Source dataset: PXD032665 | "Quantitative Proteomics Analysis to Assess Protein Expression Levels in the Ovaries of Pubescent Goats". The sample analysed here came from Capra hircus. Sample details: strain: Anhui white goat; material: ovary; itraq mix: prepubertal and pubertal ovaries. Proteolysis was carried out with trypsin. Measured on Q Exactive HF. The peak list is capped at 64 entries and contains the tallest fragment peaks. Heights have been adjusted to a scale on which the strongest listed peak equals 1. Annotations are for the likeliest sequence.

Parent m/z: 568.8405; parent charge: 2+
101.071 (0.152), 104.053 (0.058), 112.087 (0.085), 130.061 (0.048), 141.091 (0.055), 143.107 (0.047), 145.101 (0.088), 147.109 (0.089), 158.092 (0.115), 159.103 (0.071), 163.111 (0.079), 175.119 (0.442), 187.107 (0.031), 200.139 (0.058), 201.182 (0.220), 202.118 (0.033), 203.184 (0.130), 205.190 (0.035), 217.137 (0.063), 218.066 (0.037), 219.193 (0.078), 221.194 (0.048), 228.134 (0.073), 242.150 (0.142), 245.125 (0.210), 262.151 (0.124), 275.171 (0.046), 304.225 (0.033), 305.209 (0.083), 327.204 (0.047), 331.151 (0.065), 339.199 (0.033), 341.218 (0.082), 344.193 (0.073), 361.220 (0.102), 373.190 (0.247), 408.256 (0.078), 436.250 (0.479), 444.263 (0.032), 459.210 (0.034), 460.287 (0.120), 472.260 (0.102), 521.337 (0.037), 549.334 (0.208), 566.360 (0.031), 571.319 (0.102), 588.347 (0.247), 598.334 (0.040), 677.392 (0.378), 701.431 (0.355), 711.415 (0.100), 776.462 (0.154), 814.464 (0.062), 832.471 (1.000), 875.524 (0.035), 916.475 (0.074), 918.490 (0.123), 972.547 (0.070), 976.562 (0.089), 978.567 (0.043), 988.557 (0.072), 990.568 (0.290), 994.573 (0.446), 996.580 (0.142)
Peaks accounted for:
175.119: y1 +R
262.151: y2 +S
361.220: y3 +V
460.287: y4 +V
588.347: y5 +Q
701.431: y6 +I
436.250: b1 +[+304.2054]-M
549.334: b2 +I
677.392: b3 +Q
776.462: b4 +V
875.524: b5 +V
158.092: y1-NH3
245.125: y2-NH3
344.193: y3-NH3
571.319: y5-NH3
408.256: a1
521.337: a2
327.204: internal QVV
341.218: internal IQV
101.071: immonium Q
104.053: immonium M
112.087: immonium R-NH3
Likeliest peptide: [+304.2054]-MIQVVSR - 99%
PTMs: an iTRAQ 8-plex tag on the N-terminus
Chemical formula: C42[13C]7H89N14[15N]O13S
Matched intensity: 44%
Bond coverage: 6 of 6
Observed mass: 1135.666 Da
Order not shown by the fragments: none